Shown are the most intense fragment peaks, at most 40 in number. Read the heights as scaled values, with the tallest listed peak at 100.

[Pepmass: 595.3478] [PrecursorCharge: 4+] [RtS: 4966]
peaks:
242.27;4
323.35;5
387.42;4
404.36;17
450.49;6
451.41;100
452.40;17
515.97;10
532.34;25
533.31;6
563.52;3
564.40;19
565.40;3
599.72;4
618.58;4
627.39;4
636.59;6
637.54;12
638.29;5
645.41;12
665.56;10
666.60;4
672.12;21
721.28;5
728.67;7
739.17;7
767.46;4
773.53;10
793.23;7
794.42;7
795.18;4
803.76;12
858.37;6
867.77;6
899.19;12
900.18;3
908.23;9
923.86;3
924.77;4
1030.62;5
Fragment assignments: 404.36: b1 | 451.41: y1 | 452.40: y1 isotope | 515.97: b6(2+) | 532.34: b2 | 533.31: b2 isotope | 563.52: b7-18(2+) | 564.40: y2 | 565.40: y2 isotope | 618.58: y8(2+) | 636.59: b8(2+) | 645.41: b3 | 665.56: y3 | 666.60: y3 isotope | 672.12: b9(2+) | 728.67: b10(2+) | 739.17: y10(2+) | 773.53: b4 | 793.23: b11(2+) | 803.76: y11(2+) | 867.77: y12(2+) | 899.19: b13-18(2+) | 908.23: b13(2+) | 1030.62: b6
Putative peptide: [iTRAQ8plex]-VQLQEQLQALEETLK[iTRAQ8plex]
Probability: 0.99
Mods: an iTRAQ 8-plex tag on the N-terminus and an iTRAQ 8-plex tag on K15
Chemical formula: C91[13C]14H180N26[15N]2O33
Theoretical neutral mass: 2377.3678 Da
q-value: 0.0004

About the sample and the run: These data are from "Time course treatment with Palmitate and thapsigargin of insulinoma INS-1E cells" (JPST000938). Organism(s): Rattus rattus. Sample details: material: INS-1E insulinoma cells; strain: INS-1E. Cleavage enzyme: trypsin. Instrument used: LTQ Orbitrap Velos. Fragmentation used: CID. MS2 resolution: low (0.5 m/z tolerance).